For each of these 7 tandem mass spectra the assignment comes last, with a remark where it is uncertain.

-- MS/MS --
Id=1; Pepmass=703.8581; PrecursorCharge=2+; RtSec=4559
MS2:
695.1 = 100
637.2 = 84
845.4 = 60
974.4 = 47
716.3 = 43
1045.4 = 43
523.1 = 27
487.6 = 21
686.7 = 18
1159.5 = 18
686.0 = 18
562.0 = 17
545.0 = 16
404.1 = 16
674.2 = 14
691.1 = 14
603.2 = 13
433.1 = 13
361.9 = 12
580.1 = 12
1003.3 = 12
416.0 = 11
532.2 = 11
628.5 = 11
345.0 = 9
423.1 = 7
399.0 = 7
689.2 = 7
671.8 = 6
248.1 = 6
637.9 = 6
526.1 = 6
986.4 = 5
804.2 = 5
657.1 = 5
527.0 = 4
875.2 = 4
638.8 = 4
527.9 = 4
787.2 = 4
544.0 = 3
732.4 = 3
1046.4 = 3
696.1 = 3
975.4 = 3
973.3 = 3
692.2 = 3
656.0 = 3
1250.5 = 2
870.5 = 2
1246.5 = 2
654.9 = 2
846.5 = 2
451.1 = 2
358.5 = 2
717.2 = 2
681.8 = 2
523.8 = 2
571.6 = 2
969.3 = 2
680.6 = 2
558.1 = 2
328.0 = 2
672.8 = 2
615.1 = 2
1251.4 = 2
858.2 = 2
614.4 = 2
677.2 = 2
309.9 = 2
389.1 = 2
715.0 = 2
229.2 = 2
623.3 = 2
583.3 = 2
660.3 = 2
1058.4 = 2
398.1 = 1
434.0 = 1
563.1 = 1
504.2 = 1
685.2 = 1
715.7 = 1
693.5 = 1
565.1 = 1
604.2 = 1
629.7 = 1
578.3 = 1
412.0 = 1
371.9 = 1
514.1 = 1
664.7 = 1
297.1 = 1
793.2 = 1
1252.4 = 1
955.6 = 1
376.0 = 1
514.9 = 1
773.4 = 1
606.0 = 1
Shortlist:
1. (tmtpro)-VQALEEANND (99%)
Fragment assignments:
695.1,prec-H2O++
845.4,b5
974.4,b6
716.3,b4
1045.4,b7
1159.5,b8
562.0,y5
545.0,y5-NH3
404.1,b1
674.2,y6-NH3
691.1,y6
603.2,b3
433.1,y4
361.9,y3
1003.3,y9
416.0,y4-NH3
532.2,b2
345.0,y3-NH3
248.1,y2
804.2,y7
875.2,y8
787.2,y7-NH3
544.0,y5-H2O
1046.4,b7 iso1
975.4,b6 iso1
692.2,y6 iso1
846.5,b5 iso1
717.2,b4 iso1
434.0,y4 iso1
563.1,y5 iso1
604.2,b3 iso1

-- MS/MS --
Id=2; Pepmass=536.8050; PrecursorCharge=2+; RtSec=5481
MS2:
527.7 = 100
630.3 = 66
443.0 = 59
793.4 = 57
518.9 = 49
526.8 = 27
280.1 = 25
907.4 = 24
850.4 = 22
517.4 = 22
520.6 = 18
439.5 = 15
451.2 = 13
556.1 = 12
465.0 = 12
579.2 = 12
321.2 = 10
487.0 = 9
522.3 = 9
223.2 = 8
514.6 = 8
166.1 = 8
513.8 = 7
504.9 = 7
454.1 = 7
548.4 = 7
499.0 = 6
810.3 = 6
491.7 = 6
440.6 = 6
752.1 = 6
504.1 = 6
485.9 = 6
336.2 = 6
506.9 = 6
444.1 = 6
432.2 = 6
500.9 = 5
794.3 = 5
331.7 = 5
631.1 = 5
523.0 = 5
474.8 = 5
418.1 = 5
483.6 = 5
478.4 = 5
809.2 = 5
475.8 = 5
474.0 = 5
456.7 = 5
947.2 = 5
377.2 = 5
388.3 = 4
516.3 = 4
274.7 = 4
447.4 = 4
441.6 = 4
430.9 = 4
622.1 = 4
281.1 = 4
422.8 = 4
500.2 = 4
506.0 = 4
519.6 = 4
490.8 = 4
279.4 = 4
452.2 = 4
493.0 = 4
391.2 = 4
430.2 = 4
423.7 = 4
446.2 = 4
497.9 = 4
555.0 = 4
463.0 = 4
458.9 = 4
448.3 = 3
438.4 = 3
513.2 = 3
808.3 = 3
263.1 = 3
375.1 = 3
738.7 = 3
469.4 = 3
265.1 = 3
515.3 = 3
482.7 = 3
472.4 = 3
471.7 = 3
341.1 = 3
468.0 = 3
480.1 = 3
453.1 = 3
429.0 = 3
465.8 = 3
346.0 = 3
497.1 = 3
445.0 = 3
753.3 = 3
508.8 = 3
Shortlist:
1. (tmtpro)-LVIYGGM(ox) (99%)
Fragment assignments:
527.7,prec-H2O++
630.3,b3
443.0,y4
793.4,b4
280.1,y3
907.4,b6
850.4,b5
517.4,b2
556.1,y5
223.2,y2
444.1,y4 iso1
794.3,b4 iso1

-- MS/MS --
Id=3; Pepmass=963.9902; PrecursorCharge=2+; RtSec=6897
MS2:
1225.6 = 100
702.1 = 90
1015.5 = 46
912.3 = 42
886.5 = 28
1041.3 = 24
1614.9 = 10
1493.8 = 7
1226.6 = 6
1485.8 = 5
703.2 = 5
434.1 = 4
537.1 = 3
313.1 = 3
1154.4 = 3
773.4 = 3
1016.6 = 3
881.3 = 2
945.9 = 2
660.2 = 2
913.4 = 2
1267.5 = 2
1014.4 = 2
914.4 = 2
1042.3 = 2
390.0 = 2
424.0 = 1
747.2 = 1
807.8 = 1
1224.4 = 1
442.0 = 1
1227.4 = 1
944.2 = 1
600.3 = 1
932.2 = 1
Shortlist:
1. (tmtpro)-EPELLEPIPYEFM(ox) (99%)
Fragment assignments:
1225.6,b8
702.1,y5
1015.5,b6
912.3,y7
886.5,b5
1041.3,y8
1614.9,b11
1493.8,y12
1226.6,b8 iso1
1485.8,b10
703.2,y5 iso1
434.1,b1
313.1,y2
1154.4,y9
773.4,b4
1016.6,b6 iso1
660.2,b3
913.4,y7 iso1
1042.3,y8 iso1
442.0,y3

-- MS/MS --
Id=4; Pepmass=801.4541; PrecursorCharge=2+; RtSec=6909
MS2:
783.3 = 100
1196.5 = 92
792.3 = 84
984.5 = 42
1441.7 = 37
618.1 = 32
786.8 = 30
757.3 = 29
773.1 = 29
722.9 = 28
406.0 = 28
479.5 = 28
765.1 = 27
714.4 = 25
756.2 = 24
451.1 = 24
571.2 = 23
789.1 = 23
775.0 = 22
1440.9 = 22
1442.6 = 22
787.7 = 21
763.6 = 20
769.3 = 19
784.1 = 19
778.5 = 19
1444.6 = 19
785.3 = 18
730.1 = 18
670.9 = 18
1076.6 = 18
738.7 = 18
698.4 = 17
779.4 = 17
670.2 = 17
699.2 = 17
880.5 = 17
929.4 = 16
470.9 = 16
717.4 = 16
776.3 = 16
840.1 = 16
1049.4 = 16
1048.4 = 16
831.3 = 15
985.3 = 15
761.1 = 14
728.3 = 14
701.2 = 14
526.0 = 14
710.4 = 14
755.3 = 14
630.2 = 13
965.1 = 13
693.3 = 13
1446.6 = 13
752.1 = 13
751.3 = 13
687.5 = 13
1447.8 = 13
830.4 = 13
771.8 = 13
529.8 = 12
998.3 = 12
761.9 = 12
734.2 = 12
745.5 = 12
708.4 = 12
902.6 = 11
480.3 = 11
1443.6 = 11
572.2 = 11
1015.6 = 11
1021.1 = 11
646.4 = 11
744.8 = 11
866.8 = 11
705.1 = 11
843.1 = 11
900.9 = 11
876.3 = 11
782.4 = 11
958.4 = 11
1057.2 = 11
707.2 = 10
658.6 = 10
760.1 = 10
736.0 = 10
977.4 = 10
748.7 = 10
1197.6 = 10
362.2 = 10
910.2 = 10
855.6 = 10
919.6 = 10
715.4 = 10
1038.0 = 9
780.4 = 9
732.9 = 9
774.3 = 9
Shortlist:
1. (tmtpro)-TPDVIFVFGFR (98%)
Fragment assignments:
1196.5,y10
792.3,prec-H2O++
984.5,y8
618.1,b3
406.0,b1
1076.6,b7
717.4,b4
526.0,y4
830.4,b5
977.4,b6
1197.6,y10 iso1

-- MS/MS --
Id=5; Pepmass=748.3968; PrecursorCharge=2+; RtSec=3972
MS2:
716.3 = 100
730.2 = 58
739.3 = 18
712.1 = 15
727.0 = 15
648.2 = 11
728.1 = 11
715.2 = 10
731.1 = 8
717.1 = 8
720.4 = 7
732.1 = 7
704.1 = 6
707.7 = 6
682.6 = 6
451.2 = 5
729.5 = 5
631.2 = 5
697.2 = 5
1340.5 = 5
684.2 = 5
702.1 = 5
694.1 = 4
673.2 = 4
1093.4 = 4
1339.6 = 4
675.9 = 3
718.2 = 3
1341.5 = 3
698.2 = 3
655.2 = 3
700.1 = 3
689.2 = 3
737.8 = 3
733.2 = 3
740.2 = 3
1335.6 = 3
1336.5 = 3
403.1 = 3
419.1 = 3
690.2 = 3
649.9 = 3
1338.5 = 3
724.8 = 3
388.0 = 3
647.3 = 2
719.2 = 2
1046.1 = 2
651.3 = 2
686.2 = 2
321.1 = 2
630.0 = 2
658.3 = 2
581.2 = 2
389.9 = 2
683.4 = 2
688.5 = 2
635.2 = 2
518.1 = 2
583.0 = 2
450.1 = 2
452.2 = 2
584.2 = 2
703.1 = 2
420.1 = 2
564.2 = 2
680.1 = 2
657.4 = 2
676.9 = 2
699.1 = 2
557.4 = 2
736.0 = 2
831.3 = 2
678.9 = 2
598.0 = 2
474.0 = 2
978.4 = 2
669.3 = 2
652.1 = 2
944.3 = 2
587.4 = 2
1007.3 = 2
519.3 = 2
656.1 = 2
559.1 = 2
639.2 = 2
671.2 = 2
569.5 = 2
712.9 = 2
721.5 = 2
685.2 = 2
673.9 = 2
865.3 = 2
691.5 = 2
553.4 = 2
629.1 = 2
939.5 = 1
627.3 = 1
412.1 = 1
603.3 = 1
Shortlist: unknown

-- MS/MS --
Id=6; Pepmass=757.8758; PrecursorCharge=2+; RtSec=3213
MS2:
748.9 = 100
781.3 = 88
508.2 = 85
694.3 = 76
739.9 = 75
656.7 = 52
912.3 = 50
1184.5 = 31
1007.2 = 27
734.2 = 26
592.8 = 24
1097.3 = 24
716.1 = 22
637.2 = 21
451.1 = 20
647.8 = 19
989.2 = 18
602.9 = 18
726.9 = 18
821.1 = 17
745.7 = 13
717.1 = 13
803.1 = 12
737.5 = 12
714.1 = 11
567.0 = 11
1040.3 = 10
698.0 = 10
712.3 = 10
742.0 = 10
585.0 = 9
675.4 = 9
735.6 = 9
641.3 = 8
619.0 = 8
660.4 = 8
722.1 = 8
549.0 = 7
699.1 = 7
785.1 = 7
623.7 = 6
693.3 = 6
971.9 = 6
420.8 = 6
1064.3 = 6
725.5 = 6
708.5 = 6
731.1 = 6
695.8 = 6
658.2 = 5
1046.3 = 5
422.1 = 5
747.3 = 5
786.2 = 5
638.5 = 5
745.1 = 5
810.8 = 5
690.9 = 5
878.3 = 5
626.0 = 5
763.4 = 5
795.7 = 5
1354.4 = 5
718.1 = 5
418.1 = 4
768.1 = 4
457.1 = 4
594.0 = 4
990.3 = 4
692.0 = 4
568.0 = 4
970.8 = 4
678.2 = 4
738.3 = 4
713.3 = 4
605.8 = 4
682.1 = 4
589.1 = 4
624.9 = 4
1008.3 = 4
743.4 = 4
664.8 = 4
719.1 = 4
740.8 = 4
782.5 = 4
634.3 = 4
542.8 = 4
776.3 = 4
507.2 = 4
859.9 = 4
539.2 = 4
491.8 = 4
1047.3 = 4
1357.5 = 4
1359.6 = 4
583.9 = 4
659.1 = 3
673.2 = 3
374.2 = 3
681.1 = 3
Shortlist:
1. TTQSGQMSGEGK(tmtpro) (99%)
Fragment assignments:
748.9,prec-H2O++
781.3,y5
508.2,y2
694.3,y4
656.7,y10++
912.3,y6
1184.5,y9
1007.2,b10
734.2,b7
592.8,y9++
1097.3,y8
716.1,b7-H2O
637.2,y3
451.1,y1
647.8,y10-H2O++
989.2,b10-H2O
821.1,b8
803.1,b8-H2O
1040.3,y7
585.0,b6-H2O
1064.3,b11
1046.3,b11-H2O
878.3,b9
418.1,b4
1008.3,b10 iso1

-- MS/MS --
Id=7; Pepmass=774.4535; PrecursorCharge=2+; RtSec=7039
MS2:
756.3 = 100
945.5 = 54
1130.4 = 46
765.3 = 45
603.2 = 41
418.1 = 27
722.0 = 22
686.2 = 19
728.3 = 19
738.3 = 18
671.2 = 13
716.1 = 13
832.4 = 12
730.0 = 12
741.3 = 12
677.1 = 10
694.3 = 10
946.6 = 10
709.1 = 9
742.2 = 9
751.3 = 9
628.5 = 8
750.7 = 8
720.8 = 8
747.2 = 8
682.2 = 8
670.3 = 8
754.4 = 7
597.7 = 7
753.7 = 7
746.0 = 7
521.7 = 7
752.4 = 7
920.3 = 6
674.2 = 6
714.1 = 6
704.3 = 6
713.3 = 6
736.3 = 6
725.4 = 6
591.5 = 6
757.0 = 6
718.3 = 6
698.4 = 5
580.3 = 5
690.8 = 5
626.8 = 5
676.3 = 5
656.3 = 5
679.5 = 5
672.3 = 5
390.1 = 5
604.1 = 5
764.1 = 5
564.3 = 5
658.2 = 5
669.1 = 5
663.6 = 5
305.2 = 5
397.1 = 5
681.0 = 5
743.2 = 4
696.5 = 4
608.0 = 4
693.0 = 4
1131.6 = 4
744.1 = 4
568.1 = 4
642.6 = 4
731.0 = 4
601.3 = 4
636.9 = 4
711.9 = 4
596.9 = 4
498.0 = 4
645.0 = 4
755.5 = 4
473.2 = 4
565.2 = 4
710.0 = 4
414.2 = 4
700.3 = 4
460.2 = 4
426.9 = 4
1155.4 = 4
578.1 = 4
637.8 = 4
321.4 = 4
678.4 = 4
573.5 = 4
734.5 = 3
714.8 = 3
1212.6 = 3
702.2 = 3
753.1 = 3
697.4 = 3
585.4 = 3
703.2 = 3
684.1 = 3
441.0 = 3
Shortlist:
1. (tmtpro)-IPIGFIPLGETS (99%)
Fragment assignments:
945.5,b6
1130.4,y11
765.3,prec-H2O++
603.2,y6
418.1,b1
716.1,y7
832.4,b5
946.6,b6 iso1
628.5,b3
920.3,y9
390.1,a1
604.1,y6 iso1
1131.6,y11 iso1
1212.6,b9

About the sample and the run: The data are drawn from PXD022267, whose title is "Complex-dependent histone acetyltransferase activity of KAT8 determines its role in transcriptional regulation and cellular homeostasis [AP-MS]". This one is from Homo sapiens. The sample: strain: THP-1; material: cells, anti-FLAG immunoprecipitate; treatment: anti-FLAG pull-down; mixed bait: parental, FLAG-KANSL2, FLAG-KANSL3, FLAG-KAT8. Protein cleavage by trypsin. Measured on Orbitrap Fusion Lumos (CID). Fragment m/z values are accurate only to about 0.5.